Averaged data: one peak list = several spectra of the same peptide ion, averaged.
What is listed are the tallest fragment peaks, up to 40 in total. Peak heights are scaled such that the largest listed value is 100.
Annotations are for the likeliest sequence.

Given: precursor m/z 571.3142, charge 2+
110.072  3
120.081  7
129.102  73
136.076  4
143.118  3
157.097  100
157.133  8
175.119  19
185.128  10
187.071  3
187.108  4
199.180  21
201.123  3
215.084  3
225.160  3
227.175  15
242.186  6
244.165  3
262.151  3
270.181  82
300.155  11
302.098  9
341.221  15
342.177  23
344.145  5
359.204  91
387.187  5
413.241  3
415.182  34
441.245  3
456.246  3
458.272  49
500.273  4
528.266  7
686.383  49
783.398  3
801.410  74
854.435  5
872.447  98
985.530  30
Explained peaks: 157.097 b1, 872.447 y8, 359.204 y3, 270.181 b2, 801.410 y7, 129.102 a1, 686.383 y6, 458.272 y4, 415.182 int LADD, 985.530 y9, 342.177 y3-NH3, 175.119 y1, 341.221 b3, 300.155 int LAD, 185.128 int LA, 302.098 int ADD, 157.133 int LA-CO, 242.186 a2, 854.435 y8-H2O, 344.145 int DDI, 262.151 y2, 456.246 b4, 187.071 int AD, 441.245 y4-NH3
Peptide candidates:
1) (carb)-LLADDIVPSR: 99%
Mods: carbamylation on the N-terminus; Molecular formula: C49H84N14O17; Calculated monoisotopic mass: 1140.6139 Da; Backbone bonds with an ion: 8 of 9; Species: Escherichia coli

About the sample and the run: Organism(s): Escherichia coli. Peptide fragmentation: HCD.